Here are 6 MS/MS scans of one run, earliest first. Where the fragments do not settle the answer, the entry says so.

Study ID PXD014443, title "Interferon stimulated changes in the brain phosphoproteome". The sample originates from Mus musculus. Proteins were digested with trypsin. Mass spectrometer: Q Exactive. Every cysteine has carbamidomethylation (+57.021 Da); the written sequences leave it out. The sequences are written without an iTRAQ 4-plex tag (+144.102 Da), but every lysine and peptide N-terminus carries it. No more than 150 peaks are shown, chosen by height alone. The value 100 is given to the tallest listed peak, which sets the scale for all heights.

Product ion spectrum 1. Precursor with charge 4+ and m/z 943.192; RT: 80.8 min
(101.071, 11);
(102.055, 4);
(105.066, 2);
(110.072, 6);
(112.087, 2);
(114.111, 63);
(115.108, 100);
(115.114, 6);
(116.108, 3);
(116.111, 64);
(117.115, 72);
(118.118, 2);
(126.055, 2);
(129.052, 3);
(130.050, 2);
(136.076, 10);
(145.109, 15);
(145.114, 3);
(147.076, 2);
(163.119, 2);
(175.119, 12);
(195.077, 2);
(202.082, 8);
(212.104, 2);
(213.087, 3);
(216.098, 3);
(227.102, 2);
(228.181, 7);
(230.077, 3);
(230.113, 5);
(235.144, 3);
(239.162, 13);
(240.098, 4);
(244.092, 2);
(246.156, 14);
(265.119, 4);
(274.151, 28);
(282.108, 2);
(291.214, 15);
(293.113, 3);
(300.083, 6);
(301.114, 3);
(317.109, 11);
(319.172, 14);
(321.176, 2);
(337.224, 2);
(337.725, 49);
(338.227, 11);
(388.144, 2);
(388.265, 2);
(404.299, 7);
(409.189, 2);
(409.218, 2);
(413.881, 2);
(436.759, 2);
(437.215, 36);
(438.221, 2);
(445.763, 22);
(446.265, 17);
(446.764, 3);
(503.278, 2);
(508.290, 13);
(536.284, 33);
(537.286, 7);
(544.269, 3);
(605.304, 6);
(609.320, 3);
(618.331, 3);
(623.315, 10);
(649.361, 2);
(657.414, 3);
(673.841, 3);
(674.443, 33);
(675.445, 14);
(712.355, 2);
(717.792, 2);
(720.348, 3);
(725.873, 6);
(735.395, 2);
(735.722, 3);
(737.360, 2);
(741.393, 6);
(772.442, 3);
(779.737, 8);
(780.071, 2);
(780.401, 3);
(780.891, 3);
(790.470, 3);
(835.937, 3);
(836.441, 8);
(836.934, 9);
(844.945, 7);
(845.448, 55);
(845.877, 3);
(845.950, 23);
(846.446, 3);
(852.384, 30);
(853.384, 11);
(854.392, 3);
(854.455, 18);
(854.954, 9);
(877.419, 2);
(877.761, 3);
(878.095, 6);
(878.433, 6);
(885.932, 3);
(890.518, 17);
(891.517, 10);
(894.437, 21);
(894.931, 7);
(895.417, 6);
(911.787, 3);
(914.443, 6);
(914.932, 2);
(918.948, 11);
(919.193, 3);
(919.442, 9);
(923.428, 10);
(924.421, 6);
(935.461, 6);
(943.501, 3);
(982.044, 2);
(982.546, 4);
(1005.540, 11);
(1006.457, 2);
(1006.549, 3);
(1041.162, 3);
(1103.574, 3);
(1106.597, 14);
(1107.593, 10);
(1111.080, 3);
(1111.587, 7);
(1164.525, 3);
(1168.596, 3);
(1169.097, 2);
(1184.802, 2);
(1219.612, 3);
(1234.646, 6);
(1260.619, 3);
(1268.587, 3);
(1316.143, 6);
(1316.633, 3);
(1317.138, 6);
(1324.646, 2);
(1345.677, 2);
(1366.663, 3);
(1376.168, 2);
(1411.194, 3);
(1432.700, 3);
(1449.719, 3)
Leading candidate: EYVSNDATQS(+79.97)DDEEKLQSQQTDTDGGRLK
Certainty: medium
Lower-ranked matches: EYVSNDATQSDDEEKLQS(+79.97)QQTDTDGGRLK - very low; EYVSNDAT(+79.97)QSDDEEKLQSQQTDTDGGRLK - very low
Fragment matches (first sequence): 291.214 is y1+ | 404.299 is y2+ | 674.443 is y5+ | 337.725 is y5++ | 890.518 is y7+ | 445.763 is y7++ | 1005.540 is y8+ | 503.278 is y8++ | 1106.597 is y9+ | 1234.646 is y10+ | 982.044 is y15++ | 1111.080 is y17++ | 1168.596 is y18++ | 274.151 is b1+ | 437.215 is b2+ | 536.284 is b3+ | 623.315 is b4+ | 737.360 is b5+ | 852.384 is b6+ | 923.428 is b7+ | 657.414 is y5-NH3+ | 772.442 is y6-NH3+ | 436.759 is y7-H2O++ | 609.320 is y10-NH3++ | 1345.677 is y11-NH3+ | 1432.700 is y12-NH3+ | 780.891 is y13-NH3++ | 1260.619 is y20-H3PO4++ | 1324.646 is y21-H3PO4++ | 605.304 is b4-H2O+ | 1006.457 is b8-H2O+ | 246.156 is a1+ | 409.218 is a2+ | 508.290 is a3+ | 202.082 is int(SN) | 212.104 is int(TQ-H2O) | 216.098 is int(QS) | 230.077 is int(ND) | 230.113 is int(TQ) | 301.114 is int(NDA) | 317.109 is int(SND) | 388.144 is int(SNDA) | 101.071 is immonium Q | 102.055 is immonium E | 112.087 is immonium R-NH3 | 136.076 is immonium Y | 145.109 is cleaved tag | 114.111 is reporter | 115.108 is reporter | 115.114 is reporter | 116.108 is reporter | 116.111 is reporter | 117.115 is reporter | 118.118 is reporter 13C | 338.227 is y5++ 13C | 438.221 is b2+ 13C | 446.265 is y7++ 13C | 446.764 is y7++ 13C2 | 537.286 is b3+ 13C | 675.445 is y5+ 13C | 853.384 is b6+ 13C | 854.392 is b6+ 13C2 | 891.517 is y7+ 13C | 982.546 is y15++ 13C | 1006.549 is y8+ 13C | 1107.593 is y9+ 13C | 1111.587 is y17++ 13C | 1169.097 is y18++ 13C

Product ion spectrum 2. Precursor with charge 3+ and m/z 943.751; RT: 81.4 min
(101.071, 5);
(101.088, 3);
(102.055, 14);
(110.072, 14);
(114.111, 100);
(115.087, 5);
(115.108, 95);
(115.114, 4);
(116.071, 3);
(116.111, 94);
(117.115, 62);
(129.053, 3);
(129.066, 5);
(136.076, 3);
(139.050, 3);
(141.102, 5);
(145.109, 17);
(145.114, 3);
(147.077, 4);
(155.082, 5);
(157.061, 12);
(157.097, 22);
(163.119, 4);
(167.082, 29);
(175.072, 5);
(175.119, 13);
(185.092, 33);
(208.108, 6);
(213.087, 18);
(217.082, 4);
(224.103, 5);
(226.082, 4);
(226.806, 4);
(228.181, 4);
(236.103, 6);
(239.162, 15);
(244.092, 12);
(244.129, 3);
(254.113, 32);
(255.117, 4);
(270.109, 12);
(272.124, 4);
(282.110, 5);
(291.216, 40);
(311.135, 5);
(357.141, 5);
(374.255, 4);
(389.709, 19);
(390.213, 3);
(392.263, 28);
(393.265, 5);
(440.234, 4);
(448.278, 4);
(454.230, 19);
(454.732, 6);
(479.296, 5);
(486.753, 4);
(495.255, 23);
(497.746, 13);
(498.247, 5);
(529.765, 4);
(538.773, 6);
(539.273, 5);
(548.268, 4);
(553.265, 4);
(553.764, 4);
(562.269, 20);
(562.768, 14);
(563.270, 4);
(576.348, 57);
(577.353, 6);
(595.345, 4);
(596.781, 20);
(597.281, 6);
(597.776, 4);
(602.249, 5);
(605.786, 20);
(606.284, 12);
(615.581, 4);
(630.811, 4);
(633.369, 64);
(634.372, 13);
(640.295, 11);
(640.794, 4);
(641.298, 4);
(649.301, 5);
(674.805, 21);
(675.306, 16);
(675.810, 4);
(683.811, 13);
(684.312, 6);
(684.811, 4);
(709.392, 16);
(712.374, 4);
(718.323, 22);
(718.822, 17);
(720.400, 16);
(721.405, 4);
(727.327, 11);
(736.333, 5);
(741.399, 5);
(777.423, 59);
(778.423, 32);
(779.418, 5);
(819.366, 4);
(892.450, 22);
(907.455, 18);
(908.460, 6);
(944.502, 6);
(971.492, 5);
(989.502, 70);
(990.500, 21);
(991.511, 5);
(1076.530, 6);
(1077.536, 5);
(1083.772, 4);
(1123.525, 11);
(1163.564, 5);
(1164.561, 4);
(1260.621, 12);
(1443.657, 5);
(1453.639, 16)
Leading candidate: FRFNS(+79.97)ESESSSSPSSPDGSGPSTK
Certainty: high
Fragment matches: 291.216 is y1+ | 392.263 is y2+ | 479.296 is y3+ | 576.348 is y4+ | 633.369 is y5+ | 720.400 is y6+ | 777.423 is y7+ | 892.450 is y8+ | 989.502 is y9+ | 495.255 is y9++ | 1076.530 is y10+ | 538.773 is y10++ | 1163.564 is y11+ | 1260.621 is y12+ | 630.811 is y12++ | 448.278 is b2+ | 595.345 is b3+ | 709.392 is b4+ | 374.255 is y2-H2O+ | 971.492 is y9-H2O+ | 529.765 is y10-H2O++ | 389.709 is b5-H3PO4++ | 907.455 is b6-H3PO4+ | 454.230 is b6-H3PO4++ | 497.746 is b7-H3PO4++ | 1123.525 is b8-H3PO4+ | 562.269 is b8-H3PO4++ | 602.249 is b8-H2O++ | 605.786 is b9-H3PO4++ | 649.301 is b10-H3PO4++ | 736.333 is b12-H3PO4++ | 147.077 is int(SS-CO) | 155.082 is int(GP) | 157.061 is int(SS-H2O) | 157.097 is int(SP-CO) | 167.082 is int(SP-H2O) | 175.072 is int(SS) | 185.092 is int(SP) | 213.087 is int(PD) | 217.082 is int(ES) | 254.113 is int(SSP-H2O) | 270.109 is int(PDG) | 272.124 is int(SSP) | 357.141 is int(SPDG) | 102.055 is immonium E | 145.109 is cleaved tag | 114.111 is reporter | 115.108 is reporter | 115.114 is reporter | 116.111 is reporter | 117.115 is reporter | 255.117 is int(SSP-H2O) 13C | 390.213 is b5-H3PO4++ 13C | 393.265 is y2+ 13C | 454.732 is b6-H3PO4++ 13C | 498.247 is b7-H3PO4++ 13C | 539.273 is y10++ 13C | 562.768 is b8-H3PO4++ 13C | 563.270 is b8-H3PO4++ 13C2 | 577.353 is y4+ 13C | 606.284 is b9-H3PO4++ 13C | 634.372 is y5+ 13C | 721.405 is y6+ 13C | 778.423 is y7+ 13C | 908.460 is b6-H3PO4+ 13C | 990.500 is y9+ 13C | 991.511 is y9+ 13C2 | 1077.536 is y10+ 13C | 1164.561 is y11+ 13C

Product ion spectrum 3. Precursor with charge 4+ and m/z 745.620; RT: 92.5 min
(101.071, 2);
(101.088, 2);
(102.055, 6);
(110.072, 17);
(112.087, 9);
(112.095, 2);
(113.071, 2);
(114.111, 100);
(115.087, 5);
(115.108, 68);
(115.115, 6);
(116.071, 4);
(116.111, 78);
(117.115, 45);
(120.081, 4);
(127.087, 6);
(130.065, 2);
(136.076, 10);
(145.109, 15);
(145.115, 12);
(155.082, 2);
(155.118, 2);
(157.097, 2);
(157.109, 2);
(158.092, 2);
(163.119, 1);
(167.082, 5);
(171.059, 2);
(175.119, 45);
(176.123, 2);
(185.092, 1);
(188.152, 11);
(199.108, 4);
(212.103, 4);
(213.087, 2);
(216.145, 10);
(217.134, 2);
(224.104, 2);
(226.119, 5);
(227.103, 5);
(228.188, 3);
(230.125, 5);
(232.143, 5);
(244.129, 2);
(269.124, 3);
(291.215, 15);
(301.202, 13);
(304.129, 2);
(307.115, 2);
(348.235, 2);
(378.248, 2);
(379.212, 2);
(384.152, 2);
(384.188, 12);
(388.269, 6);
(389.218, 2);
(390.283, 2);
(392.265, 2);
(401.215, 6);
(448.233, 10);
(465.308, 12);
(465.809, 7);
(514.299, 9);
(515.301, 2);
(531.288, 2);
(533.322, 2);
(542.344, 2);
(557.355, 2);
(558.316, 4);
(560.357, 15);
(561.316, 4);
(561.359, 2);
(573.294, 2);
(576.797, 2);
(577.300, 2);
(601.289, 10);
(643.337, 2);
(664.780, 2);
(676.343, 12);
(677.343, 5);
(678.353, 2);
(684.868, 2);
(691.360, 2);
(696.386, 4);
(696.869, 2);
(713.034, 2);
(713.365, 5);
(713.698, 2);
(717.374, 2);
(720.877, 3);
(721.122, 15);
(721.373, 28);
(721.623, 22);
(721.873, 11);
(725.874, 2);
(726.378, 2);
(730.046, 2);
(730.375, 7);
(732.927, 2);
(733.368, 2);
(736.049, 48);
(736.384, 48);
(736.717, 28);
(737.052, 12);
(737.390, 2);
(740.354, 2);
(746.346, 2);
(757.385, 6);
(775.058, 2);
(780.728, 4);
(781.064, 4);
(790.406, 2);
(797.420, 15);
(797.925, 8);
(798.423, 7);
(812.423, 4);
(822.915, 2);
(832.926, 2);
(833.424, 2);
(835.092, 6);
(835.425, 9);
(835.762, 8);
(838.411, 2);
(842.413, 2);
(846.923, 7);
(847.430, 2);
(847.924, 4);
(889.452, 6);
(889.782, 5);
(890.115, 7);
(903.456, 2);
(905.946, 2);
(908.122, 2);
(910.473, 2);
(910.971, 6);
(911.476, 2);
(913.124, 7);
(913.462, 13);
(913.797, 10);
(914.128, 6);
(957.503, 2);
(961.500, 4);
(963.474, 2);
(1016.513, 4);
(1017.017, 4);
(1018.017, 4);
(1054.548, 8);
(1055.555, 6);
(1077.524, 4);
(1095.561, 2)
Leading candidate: AYS(+79.97)IDGPNTSRPQSARPSINEIPER
Certainty: high
Fragment matches: 175.119 is y1+ | 401.215 is y3+ | 514.299 is y4+ | 643.337 is y5+ | 757.385 is y6+ | 957.503 is y8+ | 1054.548 is y9+ | 684.868 is y12++ | 797.420 is y14++ | 736.049 is y20+++ | 216.145 is b1+ | 379.212 is b2+ | 157.109 is y1-H2O+ | 158.092 is y1-NH3+ | 384.188 is y3-NH3+ | 740.354 is y6-NH3+ | 910.473 is y16-NH3++ | 448.233 is b3-H3PO4+ | 561.316 is b4-H3PO4+ | 676.343 is b5-H3PO4+ | 733.368 is b6-H3PO4+ | 188.152 is a1+ | 721.122 is parent-H3PO4++++ | 269.124 is int(GPN) | 384.152 is int(DGPN) | 101.071 is immonium Q | 102.055 is immonium E | 112.087 is immonium R-NH3 | 136.076 is immonium Y | 145.109 is cleaved tag | 114.111 is reporter | 115.108 is reporter | 115.115 is reporter | 116.111 is reporter | 117.115 is reporter | 176.123 is y1+ 13C | 515.301 is y4+ 13C | 677.343 is b5-H3PO4+ 13C | 721.373 is parent-H3PO4++++ 13C | 721.623 is parent-H3PO4++++ 13C2 | 721.873 is parent-H3PO4++++ 13C3 | 736.384 is y20+++ 13C | 736.717 is y20+++ 13C2 | 737.052 is y20+++ 13C3 | 797.925 is y14++ 13C | 798.423 is y14++ 13C2 | 1055.555 is y9+ 13C

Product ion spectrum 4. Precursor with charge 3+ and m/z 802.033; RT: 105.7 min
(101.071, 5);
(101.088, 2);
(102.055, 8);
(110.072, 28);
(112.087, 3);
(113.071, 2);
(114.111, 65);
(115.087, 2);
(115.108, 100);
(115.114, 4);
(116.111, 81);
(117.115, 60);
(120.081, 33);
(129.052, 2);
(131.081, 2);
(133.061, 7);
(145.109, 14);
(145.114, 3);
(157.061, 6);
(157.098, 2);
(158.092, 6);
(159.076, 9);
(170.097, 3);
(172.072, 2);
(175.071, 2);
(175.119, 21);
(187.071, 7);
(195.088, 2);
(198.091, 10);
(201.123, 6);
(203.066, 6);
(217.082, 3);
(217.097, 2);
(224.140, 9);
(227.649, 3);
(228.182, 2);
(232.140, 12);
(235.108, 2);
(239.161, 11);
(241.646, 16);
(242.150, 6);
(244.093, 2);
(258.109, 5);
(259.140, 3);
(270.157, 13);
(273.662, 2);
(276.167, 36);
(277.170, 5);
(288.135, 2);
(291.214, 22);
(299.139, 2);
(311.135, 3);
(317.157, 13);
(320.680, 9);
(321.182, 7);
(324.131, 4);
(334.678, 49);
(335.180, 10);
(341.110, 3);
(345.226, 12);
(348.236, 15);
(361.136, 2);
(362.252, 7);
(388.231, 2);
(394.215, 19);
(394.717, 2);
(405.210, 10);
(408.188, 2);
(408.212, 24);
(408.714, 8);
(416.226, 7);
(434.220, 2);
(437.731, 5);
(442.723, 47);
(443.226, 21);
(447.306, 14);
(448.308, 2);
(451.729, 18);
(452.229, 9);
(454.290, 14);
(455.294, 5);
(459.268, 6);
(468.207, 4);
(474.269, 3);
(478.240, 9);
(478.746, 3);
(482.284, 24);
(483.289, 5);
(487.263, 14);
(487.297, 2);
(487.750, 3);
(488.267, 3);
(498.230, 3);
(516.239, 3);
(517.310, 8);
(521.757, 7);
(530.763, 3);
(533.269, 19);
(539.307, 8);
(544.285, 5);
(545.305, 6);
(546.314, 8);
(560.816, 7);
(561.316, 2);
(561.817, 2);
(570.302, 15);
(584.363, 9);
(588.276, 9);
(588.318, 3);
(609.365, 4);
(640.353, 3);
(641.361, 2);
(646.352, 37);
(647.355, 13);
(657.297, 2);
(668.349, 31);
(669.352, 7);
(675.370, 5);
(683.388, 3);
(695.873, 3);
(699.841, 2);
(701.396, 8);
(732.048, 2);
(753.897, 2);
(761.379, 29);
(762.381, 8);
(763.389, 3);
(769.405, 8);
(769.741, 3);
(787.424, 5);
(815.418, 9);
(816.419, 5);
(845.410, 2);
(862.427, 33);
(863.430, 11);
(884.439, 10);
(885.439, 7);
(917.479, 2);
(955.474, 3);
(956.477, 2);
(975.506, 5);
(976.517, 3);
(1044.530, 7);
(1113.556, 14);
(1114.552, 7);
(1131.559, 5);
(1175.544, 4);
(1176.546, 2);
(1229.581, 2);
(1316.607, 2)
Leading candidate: SLHGEFSASDSS(+79.97)LTDIQETR
Certainty: medium
Lower-ranked matches: SLHGEFSASDS(+79.97)SLTDIQETR - very low
Fragment matches (first sequence): 175.119 is y1+ | 276.167 is y2+ | 405.210 is y3+ | 533.269 is y4+ | 646.352 is y5+ | 761.379 is y6+ | 862.427 is y7+ | 975.506 is y8+ | 232.140 is b1+ | 345.226 is b2+ | 482.284 is b3+ | 241.646 is b3++ | 539.307 is b4+ | 270.157 is b4++ | 668.349 is b5+ | 334.678 is b5++ | 815.418 is b6+ | 408.212 is b6++ | 451.729 is b7++ | 530.763 is b9++ | 1175.544 is b10+ | 588.276 is b10++ | 158.092 is y1-NH3+ | 259.140 is y2-NH3+ | 516.239 is y4-NH3+ | 1044.530 is y9-H3PO4+ | 1131.559 is y10-H3PO4+ | 884.439 is b7-H2O+ | 442.723 is b7-H2O++ | 955.474 is b8-H2O+ | 478.240 is b8-H2O++ | 521.757 is b9-H2O++ | 454.290 is a3+ | 640.353 is a5+ | 787.424 is a6+ | 131.081 is int(SA-CO) | 159.076 is int(SA) | 175.071 is int(SD-CO) | 187.071 is int(GE) | 195.088 is int(HG) | 203.066 is int(SD) | 217.082 is int(TD) | 217.097 is int(FS-H2O) | 235.108 is int(FS) | 242.150 is int(IQ) | 258.109 is int(QE) | 324.131 is int(HGE) | 361.136 is int(SASD) | 101.071 is immonium Q | 102.055 is immonium E | 110.072 is immonium H | 112.087 is immonium R-NH3 | 120.081 is immonium F | 145.109 is cleaved tag | 114.111 is reporter | 115.108 is reporter | 115.114 is reporter | 116.111 is reporter | 117.115 is reporter | 277.170 is y2+ 13C | 335.180 is b5++ 13C | 408.714 is b6++ 13C | 443.226 is b7-H2O++ 13C | 452.229 is b7++ 13C | 455.294 is a3+ 13C | 478.746 is b8-H2O++ 13C | 483.289 is b3+ 13C | 641.361 is a5+ 13C | 647.355 is y5+ 13C | 669.352 is b5+ 13C | 762.381 is y6+ 13C | 763.389 is y6+ 13C2 | 816.419 is b6+ 13C | 863.430 is y7+ 13C | 885.439 is b7-H2O+ 13C | 956.477 is b8-H2O+ 13C | 976.517 is y8+ 13C | 1176.546 is b10+ 13C

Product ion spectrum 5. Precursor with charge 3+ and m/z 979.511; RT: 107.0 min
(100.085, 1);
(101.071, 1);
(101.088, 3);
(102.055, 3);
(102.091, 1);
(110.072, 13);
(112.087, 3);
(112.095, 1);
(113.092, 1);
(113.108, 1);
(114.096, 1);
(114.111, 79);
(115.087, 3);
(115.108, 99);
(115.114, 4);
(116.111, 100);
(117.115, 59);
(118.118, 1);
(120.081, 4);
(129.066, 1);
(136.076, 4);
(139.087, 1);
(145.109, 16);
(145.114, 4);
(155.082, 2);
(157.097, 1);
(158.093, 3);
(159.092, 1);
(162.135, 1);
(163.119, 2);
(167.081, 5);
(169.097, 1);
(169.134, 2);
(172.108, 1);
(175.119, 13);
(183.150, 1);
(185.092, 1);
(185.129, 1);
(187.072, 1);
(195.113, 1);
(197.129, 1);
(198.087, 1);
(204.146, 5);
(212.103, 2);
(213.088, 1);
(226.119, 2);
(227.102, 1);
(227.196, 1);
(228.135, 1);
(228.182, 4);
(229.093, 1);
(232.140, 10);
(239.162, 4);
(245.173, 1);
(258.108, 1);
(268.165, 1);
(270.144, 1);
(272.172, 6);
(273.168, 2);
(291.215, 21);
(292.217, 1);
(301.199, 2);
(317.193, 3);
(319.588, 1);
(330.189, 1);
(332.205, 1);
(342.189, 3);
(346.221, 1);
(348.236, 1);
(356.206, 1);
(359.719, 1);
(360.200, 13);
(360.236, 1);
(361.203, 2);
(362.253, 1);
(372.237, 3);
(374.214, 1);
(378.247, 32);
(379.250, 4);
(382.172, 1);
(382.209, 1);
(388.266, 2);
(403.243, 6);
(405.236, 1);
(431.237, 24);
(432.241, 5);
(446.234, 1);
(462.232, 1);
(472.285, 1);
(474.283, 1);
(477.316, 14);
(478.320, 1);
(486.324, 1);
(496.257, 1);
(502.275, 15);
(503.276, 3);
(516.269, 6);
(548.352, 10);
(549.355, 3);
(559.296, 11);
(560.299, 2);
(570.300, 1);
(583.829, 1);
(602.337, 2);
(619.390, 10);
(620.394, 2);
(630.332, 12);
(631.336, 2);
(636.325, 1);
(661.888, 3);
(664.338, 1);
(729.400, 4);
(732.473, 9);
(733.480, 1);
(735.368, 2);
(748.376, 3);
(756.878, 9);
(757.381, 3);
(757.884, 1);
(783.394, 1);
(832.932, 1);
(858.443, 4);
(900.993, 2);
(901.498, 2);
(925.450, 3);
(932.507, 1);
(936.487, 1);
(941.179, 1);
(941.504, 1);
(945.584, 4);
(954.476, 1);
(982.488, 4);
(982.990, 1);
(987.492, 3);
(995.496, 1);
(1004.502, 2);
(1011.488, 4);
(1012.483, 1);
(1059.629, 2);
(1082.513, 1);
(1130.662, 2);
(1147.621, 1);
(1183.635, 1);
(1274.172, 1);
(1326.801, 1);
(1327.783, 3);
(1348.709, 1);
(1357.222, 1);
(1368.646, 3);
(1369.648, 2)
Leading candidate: SQAAGAVEEQRATS(+79.97)PVANGGVLAAVSK
Certainty: fairly high
Lower-ranked matches: SQAAGAVEEQRAT(+79.97)SPVANGGVLAAVSK - very low
Fragment matches (first sequence): 291.215 is y1+ | 378.247 is y2+ | 477.316 is y3+ | 239.162 is y3++ | 548.352 is y4+ | 619.390 is y5+ | 732.473 is y6+ | 945.584 is y9+ | 1059.629 is y10+ | 1130.662 is y11+ | 232.140 is b1+ | 360.200 is b2+ | 431.237 is b3+ | 502.275 is b4+ | 559.296 is b5+ | 630.332 is b6+ | 729.400 is b7+ | 858.443 is b8+ | 987.492 is b9+ | 636.325 is b11++ | 360.236 is y2-H2O+ | 342.189 is b2-H2O+ | 756.878 is b14-H3PO4++ | 1004.502 is b20-H3PO4++ | 204.146 is a1+ | 332.205 is a2+ | 403.243 is a3+ | 474.283 is a4+ | 602.337 is a6+ | 129.066 is int(AG) | 157.097 is int(GV) | 169.134 is int(PV-CO) | 185.129 is int(LA) | 197.129 is int(PV) | 228.135 is int(GAV) | 229.093 is int(NGG) | 258.108 is int(EQ) | 268.165 is int(PVA) | 356.206 is int(QRA) | 382.209 is int(PVAN) | 101.071 is immonium Q | 102.055 is immonium E | 112.087 is immonium R-NH3 | 145.109 is cleaved tag | 114.111 is reporter | 115.108 is reporter | 115.114 is reporter | 116.111 is reporter | 117.115 is reporter | 118.118 is reporter 13C | 292.217 is y1+ 13C | 361.203 is b2+ 13C | 379.250 is y2+ 13C | 432.241 is b3+ 13C | 478.320 is y3+ 13C | 503.276 is b4+ 13C | 549.355 is y4+ 13C | 560.299 is b5+ 13C | 620.394 is y5+ 13C | 631.336 is b6+ 13C | 733.480 is y6+ 13C | 757.381 is b14-H3PO4++ 13C | 757.884 is b14-H3PO4++ 13C2

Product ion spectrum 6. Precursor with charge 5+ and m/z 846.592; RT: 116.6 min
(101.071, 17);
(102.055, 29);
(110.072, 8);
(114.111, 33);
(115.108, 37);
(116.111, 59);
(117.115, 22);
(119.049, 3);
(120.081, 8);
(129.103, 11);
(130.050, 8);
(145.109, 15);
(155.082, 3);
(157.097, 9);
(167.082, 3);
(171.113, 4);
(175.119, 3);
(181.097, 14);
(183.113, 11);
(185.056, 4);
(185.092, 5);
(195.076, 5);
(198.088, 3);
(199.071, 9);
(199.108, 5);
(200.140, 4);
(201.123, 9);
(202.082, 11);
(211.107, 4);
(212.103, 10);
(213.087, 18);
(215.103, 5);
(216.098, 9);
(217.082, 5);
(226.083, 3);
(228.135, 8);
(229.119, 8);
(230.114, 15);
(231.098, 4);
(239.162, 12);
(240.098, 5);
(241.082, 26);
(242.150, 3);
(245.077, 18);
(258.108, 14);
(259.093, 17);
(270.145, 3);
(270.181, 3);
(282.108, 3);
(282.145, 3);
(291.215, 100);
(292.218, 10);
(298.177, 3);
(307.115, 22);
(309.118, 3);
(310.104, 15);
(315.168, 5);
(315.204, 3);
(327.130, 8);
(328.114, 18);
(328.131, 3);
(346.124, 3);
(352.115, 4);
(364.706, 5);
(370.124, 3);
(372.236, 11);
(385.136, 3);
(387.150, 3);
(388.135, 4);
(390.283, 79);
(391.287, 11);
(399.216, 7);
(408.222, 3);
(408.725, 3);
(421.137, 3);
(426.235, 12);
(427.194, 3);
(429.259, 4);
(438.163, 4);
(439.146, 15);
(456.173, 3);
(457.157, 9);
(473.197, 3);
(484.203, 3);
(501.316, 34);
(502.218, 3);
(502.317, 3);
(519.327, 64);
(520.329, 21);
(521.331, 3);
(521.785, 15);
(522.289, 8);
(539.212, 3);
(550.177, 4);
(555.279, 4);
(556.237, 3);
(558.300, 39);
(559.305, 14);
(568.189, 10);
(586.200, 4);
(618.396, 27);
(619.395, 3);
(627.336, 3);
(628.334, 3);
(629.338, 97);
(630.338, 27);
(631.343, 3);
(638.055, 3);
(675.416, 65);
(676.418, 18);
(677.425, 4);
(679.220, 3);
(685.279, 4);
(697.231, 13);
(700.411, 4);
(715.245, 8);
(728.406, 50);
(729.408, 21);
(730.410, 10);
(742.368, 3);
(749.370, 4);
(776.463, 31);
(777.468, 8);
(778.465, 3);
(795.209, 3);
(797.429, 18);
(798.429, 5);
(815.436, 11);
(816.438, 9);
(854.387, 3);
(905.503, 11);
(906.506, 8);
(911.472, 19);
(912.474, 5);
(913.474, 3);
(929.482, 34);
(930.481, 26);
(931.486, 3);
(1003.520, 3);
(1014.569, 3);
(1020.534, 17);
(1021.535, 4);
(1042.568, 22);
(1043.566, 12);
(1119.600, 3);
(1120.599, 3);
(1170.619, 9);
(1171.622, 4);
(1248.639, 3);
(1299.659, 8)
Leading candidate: VQGEAVSNIQENTQT(+79.97)PTVQEESEEEEVDETGVEVK
Certainty: low
Lower-ranked matches: VQGEAVSNIQENTQTPTVQEES(+79.97)EEEEVDETGVEVK - very low; VQGEAVSNIQENT(+79.97)QTPTVQEESEEEEVDETGVEVK - very low; VQGEAVSNIQENTQTPT(+79.97)VQEESEEEEVDETGVEVK - very low
Fragment matches (first sequence): 291.215 is y1+ | 390.283 is y2+ | 519.327 is y3+ | 618.396 is y4+ | 675.416 is y5+ | 776.463 is y6+ | 905.503 is y7+ | 1020.534 is y8+ | 1119.600 is y9+ | 1248.639 is y10+ | 372.236 is b2+ | 429.259 is b3+ | 558.300 is b4+ | 629.338 is b5+ | 728.406 is b6+ | 815.436 is b7+ | 929.482 is b8+ | 1042.568 is b9+ | 1170.619 is b10+ | 1299.659 is b11+ | 501.316 is y3-H2O+ | 797.429 is b7-H2O+ | 911.472 is b8-H2O+ | 700.411 is a6+ | 1014.569 is a9+ | 129.103 is int(GV-CO) | 157.097 is int(GV) | 171.113 is int(AV) | 181.097 is int(PT-H2O) | 183.113 is int(TV-H2O) | 198.088 is int(NT-H2O) | 199.071 is int(ES-H2O) | 199.108 is int(PT) | 200.140 is int(NI-CO) | 201.123 is int(TV) | 202.082 is int(SN) | 211.107 is int(EV-H2O) | 212.103 is int(TQ-H2O) | 213.087 is int(ET-H2O) | 215.103 is int(VD) | 216.098 is int(NT) | 217.082 is int(ES) | 228.135 is int(NI) | 229.119 is int(EV) | 230.114 is int(TQ) | 231.098 is int(ET) | 240.098 is int(QE-H2O) | 241.082 is int(EE-H2O) | 242.150 is int(IQ) | 245.077 is int(DE) | 258.108 is int(QE) | 259.093 is int(EE) | 298.177 is int(PTV) | 315.168 is int(SNI) | 328.114 is int(EES-H2O) | 346.124 is int(EES) | 370.124 is int(EEE-H2O) | 387.150 is int(QEE) | 388.135 is int(EEE) | 426.235 is int(PTVQ) | 473.197 is int(QENT) | 555.279 is int(PTVQE) | 101.071 is immonium Q | 102.055 is immonium E | 145.109 is cleaved tag | 114.111 is reporter | 115.108 is reporter | 116.111 is reporter | 117.115 is reporter | 292.218 is y1+ 13C | 391.287 is y2+ 13C | 502.317 is y3-H2O+ 13C | 520.329 is y3+ 13C | 521.331 is y3+ 13C2 | 559.305 is b4+ 13C | 619.395 is y4+ 13C | 630.338 is b5+ 13C | 631.343 is b5+ 13C2 | 676.418 is y5+ 13C | 677.425 is y5+ 13C2 | 729.408 is b6+ 13C | 730.410 is b6+ 13C2 | 777.468 is y6+ 13C | 778.465 is y6+ 13C2 | 798.429 is b7-H2O+ 13C | 816.438 is b7+ 13C | 906.506 is y7+ 13C | 912.474 is b8-H2O+ 13C | 913.474 is b8-H2O+ 13C2 | 930.481 is b8+ 13C | 931.486 is b8+ 13C2 | 1021.535 is y8+ 13C | 1043.566 is b9+ 13C | 1120.599 is y9+ 13C | 1171.622 is b10+ 13C